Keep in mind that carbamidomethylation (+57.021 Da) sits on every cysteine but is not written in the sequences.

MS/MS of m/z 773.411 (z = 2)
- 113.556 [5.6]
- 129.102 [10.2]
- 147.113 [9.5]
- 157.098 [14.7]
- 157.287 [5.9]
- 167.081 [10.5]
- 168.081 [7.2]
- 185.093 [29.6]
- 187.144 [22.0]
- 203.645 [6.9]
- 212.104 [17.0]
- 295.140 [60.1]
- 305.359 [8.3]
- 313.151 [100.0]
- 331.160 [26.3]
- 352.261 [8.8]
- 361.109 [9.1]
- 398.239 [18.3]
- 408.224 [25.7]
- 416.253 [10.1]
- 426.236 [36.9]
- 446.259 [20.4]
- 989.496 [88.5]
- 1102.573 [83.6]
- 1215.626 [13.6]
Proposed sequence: GATTIIGGGDSVAAVEK, strong
Formula: C65H112N18O25 | Matched intensity: 60% | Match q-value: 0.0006 | Observed mass: 1544.807 Da | Stretches of unproven order: G1-T4, G7-A13, A14-E16
Peak annotations: b4-H2O 313.151, y11 989.496, y12 1102.573, b5-H2O 426.236, b4 331.160, y4 446.259, b3-H2O 212.104, y1-H2O 129.102, y1 147.113

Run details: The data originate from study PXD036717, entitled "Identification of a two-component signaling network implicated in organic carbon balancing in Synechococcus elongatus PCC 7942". In terms of species, the sample is from Synechococcus elongatus PCC 7942 = FACHB-805. Experimental condition: strain: PCC 7942; material: cells; genotype: sucrose export strain (CscB-SPS); extract: streptavidin-enriched biotinylated proteins; comparison: NblS-APEX2 bait versus parent strain without fusion. enzyme=trypsin. Data were collected on Q Exactive. Peaks come from MaxQuant's processed lists, in which most multiply charged fragments are given as 1+.